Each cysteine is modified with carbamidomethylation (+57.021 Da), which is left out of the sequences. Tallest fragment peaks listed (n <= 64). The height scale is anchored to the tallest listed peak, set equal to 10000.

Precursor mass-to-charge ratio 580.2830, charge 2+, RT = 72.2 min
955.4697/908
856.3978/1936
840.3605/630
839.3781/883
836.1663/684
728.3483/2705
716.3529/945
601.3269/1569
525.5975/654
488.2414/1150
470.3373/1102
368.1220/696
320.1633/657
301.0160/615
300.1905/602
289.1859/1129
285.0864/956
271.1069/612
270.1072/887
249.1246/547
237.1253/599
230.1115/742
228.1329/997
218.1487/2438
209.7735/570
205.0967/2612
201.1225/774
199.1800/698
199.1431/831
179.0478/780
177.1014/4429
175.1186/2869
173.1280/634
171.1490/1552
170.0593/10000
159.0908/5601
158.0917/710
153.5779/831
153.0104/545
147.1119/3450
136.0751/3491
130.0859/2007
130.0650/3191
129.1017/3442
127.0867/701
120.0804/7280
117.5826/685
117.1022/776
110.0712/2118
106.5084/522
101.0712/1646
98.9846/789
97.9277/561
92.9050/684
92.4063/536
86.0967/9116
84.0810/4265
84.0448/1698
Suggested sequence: GFVQGFWYR
Confidence in the match: 95%
Intensity explained: 35%
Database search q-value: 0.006
Measured neutral mass: 1158.551 Da
Stretches of unproven order: G1-F2, G5-Y8
Interpreted peaks:
mz,ion
84.0448,imm. Q-NH3
101.0712,imm. Q
120.0804,imm. F
136.0751,imm. Y
158.0917,y1-NH3
159.0908,imm. W
175.1186,y1
177.1014,a2
205.0967,b2
728.3483,y5
839.3781,y6-NH3
856.3978,y6
955.4697,y7

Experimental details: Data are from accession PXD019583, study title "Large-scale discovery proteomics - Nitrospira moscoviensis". The sample derives from Nitrospira moscoviensis. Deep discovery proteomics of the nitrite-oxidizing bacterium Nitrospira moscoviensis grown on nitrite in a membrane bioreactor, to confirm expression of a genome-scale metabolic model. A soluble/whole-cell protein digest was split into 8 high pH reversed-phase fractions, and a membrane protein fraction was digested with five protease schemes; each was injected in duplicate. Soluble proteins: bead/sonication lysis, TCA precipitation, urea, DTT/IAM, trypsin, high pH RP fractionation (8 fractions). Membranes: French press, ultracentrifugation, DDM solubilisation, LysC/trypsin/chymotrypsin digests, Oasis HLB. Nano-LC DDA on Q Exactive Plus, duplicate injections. Sample conditions: run type: fraction series; strain: M-1; genome: NZ_CP011801.1; material: cells; medium: NOB mineral salts medium with nitrite; setting: membrane bioreactor, steady state; extract: soluble protein fraction, high pH reversed-phase fractionated; fraction: high pH fraction 8. The protein sample was treated with trypsin for digestion.